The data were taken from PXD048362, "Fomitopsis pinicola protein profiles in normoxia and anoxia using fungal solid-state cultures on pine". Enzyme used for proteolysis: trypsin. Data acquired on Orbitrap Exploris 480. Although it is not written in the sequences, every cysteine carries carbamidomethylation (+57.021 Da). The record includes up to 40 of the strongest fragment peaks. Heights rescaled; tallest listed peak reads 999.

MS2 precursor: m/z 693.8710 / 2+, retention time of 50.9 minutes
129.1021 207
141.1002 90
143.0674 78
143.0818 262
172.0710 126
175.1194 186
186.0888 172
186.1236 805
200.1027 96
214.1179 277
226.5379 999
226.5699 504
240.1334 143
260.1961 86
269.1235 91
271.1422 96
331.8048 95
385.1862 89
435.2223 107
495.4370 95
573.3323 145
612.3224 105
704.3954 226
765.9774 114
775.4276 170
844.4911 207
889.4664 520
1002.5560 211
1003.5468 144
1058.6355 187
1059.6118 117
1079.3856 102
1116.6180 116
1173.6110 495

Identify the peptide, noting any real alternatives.
NVGNINAETVLSR - confident, 99%

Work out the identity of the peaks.
int(GN) (172.0710); y_1 (175.1194); int(NA) (186.0888); a_2 (186.1236); b_2 (214.1179); b_3 (271.1422); b_4 (385.1862); y_6 (704.3954); y_7 (775.4276); y_8 (889.4664); y_9 (1002.5560); y_10 (1116.6180); y_11 (1173.6110)

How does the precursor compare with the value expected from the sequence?
Error +0.8 ppm vs. calculated m/z 693.8704.

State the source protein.
Transcription regulator (DAEQUDRAFT_155799, A0A165RP55, Daedalea quercina), residues 1099 to 1111 (not unique: other genes encoding it, 1).

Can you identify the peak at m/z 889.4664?
The m/z 889.4664 peak is y_8, meaning the last 8 residues (NAETVLSR), charge 1+.